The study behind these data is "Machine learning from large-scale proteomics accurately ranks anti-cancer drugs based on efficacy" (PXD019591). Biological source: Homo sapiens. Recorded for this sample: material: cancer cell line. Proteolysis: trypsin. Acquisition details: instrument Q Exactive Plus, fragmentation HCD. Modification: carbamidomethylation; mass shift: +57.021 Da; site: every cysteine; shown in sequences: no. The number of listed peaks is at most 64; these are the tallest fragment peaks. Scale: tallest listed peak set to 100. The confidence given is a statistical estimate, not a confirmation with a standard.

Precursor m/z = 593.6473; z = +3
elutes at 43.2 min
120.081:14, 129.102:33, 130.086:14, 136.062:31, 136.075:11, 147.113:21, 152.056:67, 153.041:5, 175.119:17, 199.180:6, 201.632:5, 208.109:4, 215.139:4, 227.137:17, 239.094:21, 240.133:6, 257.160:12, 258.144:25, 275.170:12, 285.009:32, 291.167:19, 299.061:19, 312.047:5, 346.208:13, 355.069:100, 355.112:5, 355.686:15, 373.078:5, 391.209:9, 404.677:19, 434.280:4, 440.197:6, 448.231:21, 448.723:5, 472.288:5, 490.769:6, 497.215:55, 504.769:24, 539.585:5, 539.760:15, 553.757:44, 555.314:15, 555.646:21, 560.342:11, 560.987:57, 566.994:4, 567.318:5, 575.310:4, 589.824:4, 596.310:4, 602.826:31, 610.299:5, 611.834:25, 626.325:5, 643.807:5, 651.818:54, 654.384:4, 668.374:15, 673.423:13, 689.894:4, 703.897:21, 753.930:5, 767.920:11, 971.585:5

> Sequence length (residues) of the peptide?
Length: 15 residues.

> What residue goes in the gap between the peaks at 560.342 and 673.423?
Gap 113.081: leucine or isoleucine (L/I), residue mass 113.084.

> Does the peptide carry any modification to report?
Yes (phosphorylation on S4).

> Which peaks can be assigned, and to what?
[(147.113, "y1 +K"), (275.170, "y2 +Q"), (346.208, "y3 +A"), (560.342, "y5 +TL"), (673.423, "y6 +L"), (971.585, "y9 +ANL"), (404.677, "b6(2+)"), (440.197, "b7(2+) +A"), (497.215, "b8(2+) +N"), (553.757, "b9(2+) +L"), (610.299, "b10(2+) +L"), (129.102, "y1-H2O"), (130.086, "y1-NH3"), (257.160, "y2-H2O"), (258.144, "y2-NH3"), (227.137, "b4-H3PO4(2+)"), (291.167, "b5-H3PO4(2+)"), (355.686, "b6-H3PO4(2+)"), (391.209, "b7-H3PO4(2+)"), (448.231, "b8-H3PO4(2+)"), (504.769, "b9-H3PO4(2+)"), (611.834, "b11-H3PO4(2+)"), (651.818, "b11-H2O(2+)"), (668.374, "b12-H3PO4(2+)"), (703.897, "b13-H3PO4(2+)"), (767.920, "b14-H3PO4(2+)"), (560.987, "p-H3PO4(3+)"), (215.139, "int LT")]

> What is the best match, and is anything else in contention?
1) RRAS(+79.97)QEANLLTLAQK	99%

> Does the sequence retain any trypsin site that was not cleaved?
2 missed, following R1 and R2.

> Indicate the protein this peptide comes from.
Mitotic deacetylase-associated SANT domain protein (MIDEAS, Q6PJG2), residues 458 to 472.

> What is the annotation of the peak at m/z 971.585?
The signal at m/z 971.585 is annotated y9: the last 9 residues (ANLLTLAQK), charge 1+.

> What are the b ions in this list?
b6, b7, b8, b9 and b10.